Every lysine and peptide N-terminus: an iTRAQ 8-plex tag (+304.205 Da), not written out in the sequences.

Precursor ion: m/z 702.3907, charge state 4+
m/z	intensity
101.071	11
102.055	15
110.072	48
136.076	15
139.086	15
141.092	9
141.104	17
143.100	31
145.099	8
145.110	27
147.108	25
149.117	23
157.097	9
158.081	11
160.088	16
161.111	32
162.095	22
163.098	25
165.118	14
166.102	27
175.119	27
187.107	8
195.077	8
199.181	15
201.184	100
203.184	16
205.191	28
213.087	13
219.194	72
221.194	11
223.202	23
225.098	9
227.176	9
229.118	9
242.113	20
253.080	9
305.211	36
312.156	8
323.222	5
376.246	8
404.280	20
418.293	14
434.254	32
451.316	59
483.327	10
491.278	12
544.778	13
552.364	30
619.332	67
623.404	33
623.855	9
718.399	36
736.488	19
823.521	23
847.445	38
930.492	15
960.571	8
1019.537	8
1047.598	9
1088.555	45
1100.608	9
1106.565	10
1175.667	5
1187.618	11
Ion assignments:
| m/z | ion |
|---|---|
| 101.071 | imm Q |
| 102.055 | imm E |
| 110.072 | imm H |
| 305.211 | cleaved tag |
| 434.254 | b1 |
| 451.316 | y1 |
| 491.278 | b2 |
| 552.364 | y2 |
| 619.332 | b3 |
| 623.404 | y3 |
| 623.855 | y10^2+ |
| 718.399 | b4 |
| 736.488 | y4 |
| 823.521 | y5 |
| 847.445 | b5 |
| 930.492 | b6-H2O |
| 960.571 | y6 |
| 1019.537 | b7 |
| 1047.598 | y7 |
| 1088.555 | b8-H2O |
| 1106.565 | b8 |
| 1175.667 | y9 |
| 1187.618 | b9-H2O |
Candidates, best first:
* EGQVETASVLLEAGASHSLATK (0.99)
Molecular formula: C107[13C]14H204N32[15N]2O41
Theoretical neutral mass: 2805.5334 Da
Precursor error: +0.1 ppm
Intensity explained: 42%
Bond coverage: 16 of 21
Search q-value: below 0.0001
Protein match: Ankyrin 2 (ANK2, A0A3Q1ESW6)
Residues whose order the peaks leave open: T6-A7, V9-E12, G14-A15

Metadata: The sample analysed here came from Acanthochromis polyacanthus. Conditions of this sample: material: whole brain; time: juvenile, 5 weeks old; extract: protein, tryptic peptides, SCX fractionated; mixed channels: control and elevated CO2 (short-term, long-term, inter-generational) for sensitive and tolerant parental phenotypes. Proteolytic enzyme: trypsin. The peptides were measured on Q Exactive HF.